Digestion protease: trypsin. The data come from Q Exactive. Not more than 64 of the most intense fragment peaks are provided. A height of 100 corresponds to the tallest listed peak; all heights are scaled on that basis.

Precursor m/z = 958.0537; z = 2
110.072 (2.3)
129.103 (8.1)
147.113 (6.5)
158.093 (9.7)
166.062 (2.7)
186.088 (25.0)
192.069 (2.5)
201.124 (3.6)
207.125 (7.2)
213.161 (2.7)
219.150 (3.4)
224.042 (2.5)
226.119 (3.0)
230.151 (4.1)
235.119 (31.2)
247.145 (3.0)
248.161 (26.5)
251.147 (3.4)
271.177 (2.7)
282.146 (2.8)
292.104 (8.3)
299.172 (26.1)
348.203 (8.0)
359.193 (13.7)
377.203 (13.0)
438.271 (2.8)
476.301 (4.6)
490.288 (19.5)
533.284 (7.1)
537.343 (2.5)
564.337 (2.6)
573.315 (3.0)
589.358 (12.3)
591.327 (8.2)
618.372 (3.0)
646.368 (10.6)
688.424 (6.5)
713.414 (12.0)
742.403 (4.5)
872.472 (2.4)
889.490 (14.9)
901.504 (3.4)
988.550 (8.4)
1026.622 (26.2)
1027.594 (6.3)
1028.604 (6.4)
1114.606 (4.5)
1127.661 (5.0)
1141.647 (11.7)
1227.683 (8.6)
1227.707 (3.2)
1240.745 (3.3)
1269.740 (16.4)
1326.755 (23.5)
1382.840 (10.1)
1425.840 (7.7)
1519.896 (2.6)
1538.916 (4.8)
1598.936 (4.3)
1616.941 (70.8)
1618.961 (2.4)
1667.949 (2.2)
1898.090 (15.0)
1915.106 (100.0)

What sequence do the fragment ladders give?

The uncharged mass of the precursor at m/z 958.0537 (2+) is 1914.093 Da.

y ladder as read from the C-terminus, with water plus a proton (19.018) as the base:
y1 147.113: +128.095 = K
y2 248.161: +101.048 = T
y3 377.203: +129.042 = E
y4 490.288: +113.085 = L/I
y5 589.358: +99.070 = V
y6 688.424: +99.066 = V
y? 1026.622: +338.198 = unidentified residues
y? 1141.647: +115.025 = D
y? 1269.740: +128.093 = K
y? 1382.840: +113.100 = L/I
y? 1519.896: +137.056 = H
y? 1616.941: +97.045 = P
What is left from the last y ion to MH+: 298.16 = unidentified residues

Reading from the N-terminal end, the b series starts at a proton (1.007):
b2 186.088: +185.081 = a gap that could be A + N, or G + Q
b3 299.172: +113.084 = L/I
b5 533.284: +234.112 = a gap that could be A + Y, or F + S, or H + P
b6 646.368: +113.084 = L/I
b8 889.490: +243.122 = a gap that could be D + K, or R + S
b10 1114.606: +225.116 = a gap that could be P + Q
b11 1227.683: +113.077 = L/I
b12 1326.755: +99.072 = V
b14 1538.916: +212.161 = a gap that could be L/I + V
b15 1667.949: +129.033 = E
Going from the last b ion to the whole peptide (MH+ minus water): 229.14 = a gap that could be K + T

Putting the steps together: [185.081 Da]LPHLKD[225.116 Da]LVVLETK. This is not a full sequence. Mass does not tell L from I, so L stands for either.

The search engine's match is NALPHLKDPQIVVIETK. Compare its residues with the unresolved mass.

Gap 185.081 -> NA (185.080)
Gap 225.116 -> PQ (225.111)
The peptide's calculated mass is 1914.094 Da.

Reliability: confident
Annotated peaks: 147.11 [y1], 248.16 [y2], 377.20 [y3], 490.29 [y4], 589.36 [y5], 688.42 [y6], 1026.62 [y9], 1141.65 [y10], 1269.74 [y11], 1382.84 [y12], 1519.90 [y13], 1616.94 [y14], 186.09 [b2], 299.17 [b3], 533.28 [b5], 646.37 [b6], 889.49 [b8], 1114.61 [b10], 1227.68 [b11], 1326.76 [b12], 713.41 [b13 2+], 1538.92 [b14], 1667.95 [b15], 129.10 [y1-H2O], 230.15 [y2-H2O], 359.19 [y3-H2O], 1598.94 [y14-H2O], 282.15 [b3-NH3], 872.47 [b8-NH3], 158.09 [a2], 271.18 [a3], 618.37 [a6], 1915.11 [prec], 207.13 [int(PH-CO)], 213.16 [int(IV)], 226.12 [int(PQ)], 235.12 [int(PH)], 348.20 [int(LPH)], 438.27 [int(PQIV)], 476.30 [int(PHLK)], 537.34 [int(PQIVV)], 591.33 [int(PHLKD)], 110.07 [imm H]